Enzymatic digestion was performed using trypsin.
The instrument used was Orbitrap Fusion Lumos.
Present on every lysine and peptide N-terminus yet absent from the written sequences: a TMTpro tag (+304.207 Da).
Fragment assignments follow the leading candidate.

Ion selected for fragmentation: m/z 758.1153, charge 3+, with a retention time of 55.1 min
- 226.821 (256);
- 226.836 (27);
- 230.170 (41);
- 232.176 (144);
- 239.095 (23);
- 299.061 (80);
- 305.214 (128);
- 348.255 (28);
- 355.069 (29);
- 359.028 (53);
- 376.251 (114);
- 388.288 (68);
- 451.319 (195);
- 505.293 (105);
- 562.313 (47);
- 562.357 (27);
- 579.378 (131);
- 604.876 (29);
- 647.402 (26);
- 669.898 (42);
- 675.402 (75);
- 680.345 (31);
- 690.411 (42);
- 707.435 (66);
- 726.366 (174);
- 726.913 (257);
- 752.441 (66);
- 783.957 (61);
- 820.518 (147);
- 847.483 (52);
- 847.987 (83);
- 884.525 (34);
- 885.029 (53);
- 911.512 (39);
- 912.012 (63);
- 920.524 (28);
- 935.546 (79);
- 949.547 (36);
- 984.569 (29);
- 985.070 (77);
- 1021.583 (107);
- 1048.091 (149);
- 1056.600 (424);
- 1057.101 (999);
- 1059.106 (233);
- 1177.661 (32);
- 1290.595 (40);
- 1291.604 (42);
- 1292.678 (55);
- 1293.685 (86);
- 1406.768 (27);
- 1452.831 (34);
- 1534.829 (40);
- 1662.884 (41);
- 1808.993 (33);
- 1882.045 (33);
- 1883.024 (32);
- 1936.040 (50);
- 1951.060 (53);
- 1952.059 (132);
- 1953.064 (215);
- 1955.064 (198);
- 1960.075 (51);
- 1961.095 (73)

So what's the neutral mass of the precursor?
It comes to 2271.324 Da, via (m/z − 1.00728) × 3.

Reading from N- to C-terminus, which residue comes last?
K (lysine).

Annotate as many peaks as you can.
451.32 -> y1 +K, 579.38 -> y2 +Q, 707.44 -> y3 +Q, 820.52 -> y4 +L, 935.55 -> y5 +D, 884.53 -> y10^2, 376.25 -> b1 +A, 505.29 -> b2 +E, 562.31 -> b3 +G, 675.40 -> b4 +I, 604.88 -> b6^2 +TK, 726.91 -> b8^2 +ED, 847.48 -> b10^2 +LQ, 911.51 -> b11^2 +Q, 562.36 -> y2-NH3, 690.41 -> y3-NH3, 348.26 -> a1, 647.40 -> a4, 752.44 -> prec-NH3^3, 305.21 -> whole tag, 847.99 -> b10^2+i, 885.03 -> y10^2+i, 912.01 -> b11^2+i

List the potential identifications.
#1 AEGITKEDLQQK (prob. 0.99)

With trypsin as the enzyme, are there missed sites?
1 (after K6).

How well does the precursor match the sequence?
Theoretical m/z 758.1158; mass error -0.7 ppm.